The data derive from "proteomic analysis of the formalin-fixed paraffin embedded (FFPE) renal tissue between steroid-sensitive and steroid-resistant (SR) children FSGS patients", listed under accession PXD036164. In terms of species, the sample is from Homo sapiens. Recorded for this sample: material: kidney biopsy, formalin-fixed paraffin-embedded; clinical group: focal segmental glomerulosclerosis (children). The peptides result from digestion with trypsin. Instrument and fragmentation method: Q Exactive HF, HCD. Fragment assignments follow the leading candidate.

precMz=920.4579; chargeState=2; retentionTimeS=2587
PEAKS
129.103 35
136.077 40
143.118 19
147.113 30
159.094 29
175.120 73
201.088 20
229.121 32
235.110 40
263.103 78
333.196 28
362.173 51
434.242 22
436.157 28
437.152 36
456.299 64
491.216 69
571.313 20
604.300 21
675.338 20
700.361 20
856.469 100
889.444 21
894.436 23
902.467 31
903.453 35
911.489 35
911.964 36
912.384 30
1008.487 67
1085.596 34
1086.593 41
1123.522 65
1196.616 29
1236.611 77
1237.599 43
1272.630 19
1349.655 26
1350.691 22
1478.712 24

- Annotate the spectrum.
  [(175.120, "y1"), (229.121, "VE internal"), (235.110, "a2"), (263.103, "b2"), (362.173, "b3"), (456.299, "y4"), (491.216, "b4"), (571.313, "y5"), (604.300, "b5"), (675.338, "y12++"), (700.361, "y6"), (889.444, "b8"), (894.436, "y7"), (1008.487, "y9"), (1123.522, "y10"), (1236.611, "y11"), (1349.655, "y12"), (1478.712, "y13")]

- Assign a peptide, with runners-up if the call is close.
  DFVEILDGGH[+57.0215]EDAPLR
How sure: high
Could also be: none close

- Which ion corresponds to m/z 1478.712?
  m/z 1478.712, ion y13, the last 13 residues (EILDGGHEDAPLR), charge 1+.

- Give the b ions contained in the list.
  b2, b3, b4, b5 and b8.